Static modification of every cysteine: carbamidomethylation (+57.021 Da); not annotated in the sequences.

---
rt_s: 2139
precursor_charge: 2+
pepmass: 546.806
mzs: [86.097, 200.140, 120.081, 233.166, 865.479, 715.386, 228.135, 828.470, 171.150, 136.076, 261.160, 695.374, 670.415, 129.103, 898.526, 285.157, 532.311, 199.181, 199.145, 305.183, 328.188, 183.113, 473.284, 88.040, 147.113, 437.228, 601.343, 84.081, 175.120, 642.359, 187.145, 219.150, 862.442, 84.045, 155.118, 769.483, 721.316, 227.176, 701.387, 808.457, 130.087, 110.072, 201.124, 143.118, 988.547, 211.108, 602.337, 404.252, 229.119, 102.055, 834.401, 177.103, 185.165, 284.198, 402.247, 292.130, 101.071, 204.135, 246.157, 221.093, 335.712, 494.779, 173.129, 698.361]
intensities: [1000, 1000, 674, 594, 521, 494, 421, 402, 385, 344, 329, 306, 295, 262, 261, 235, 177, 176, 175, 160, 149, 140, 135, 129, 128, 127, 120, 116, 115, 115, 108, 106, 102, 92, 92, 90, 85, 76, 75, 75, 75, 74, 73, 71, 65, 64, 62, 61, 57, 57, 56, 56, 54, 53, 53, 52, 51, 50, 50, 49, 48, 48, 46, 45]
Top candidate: NLGLYGAVTGK - 0.99
Modified residues: none | Formula: C49H81N13O15 | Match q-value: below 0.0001 | Observed mass: 1091.597 Da
Peak identities: [(84.081, "Imm-K-NH3"), (86.097, "Imm-L/I"), (129.103, "y1-H2O"), (130.087, "y1-NH3"), (136.076, "Imm-Y"), (147.113, "y1"), (200.140, "a2"), (204.135, "y2"), (211.108, "b2-NH3"), (228.135, "b2"), (284.198, "internal LGL"), (285.157, "b3"), (292.130, "internal YGA"), (305.183, "y3"), (404.252, "y4"), (532.311, "y6"), (695.374, "y7"), (808.457, "y8"), (865.479, "y9")]

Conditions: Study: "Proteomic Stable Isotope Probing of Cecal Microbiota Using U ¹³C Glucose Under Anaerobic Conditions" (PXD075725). Proteomic stable isotope probing was used to identify active members of mouse cecal microbiota that assimilate carbon from glucose. Cecal microbiota were incubated anaerobically in deoxygenated M9 medium with 100% U-13C glucose, and proteins were analysed by metaproteomics to measure 13C incorporation. Recorded for this sample: organism: mouse cecal microbiota; treatment: 100% U-13C glucose labelling; medium: deoxygenated M9 medium with 0.3 g/L sodium thioglycolate; setting: anaerobic incubation. Proteins were proteolysed with trypsin. Instrument = Orbitrap Fusion Lumos; fragmentation = HCD.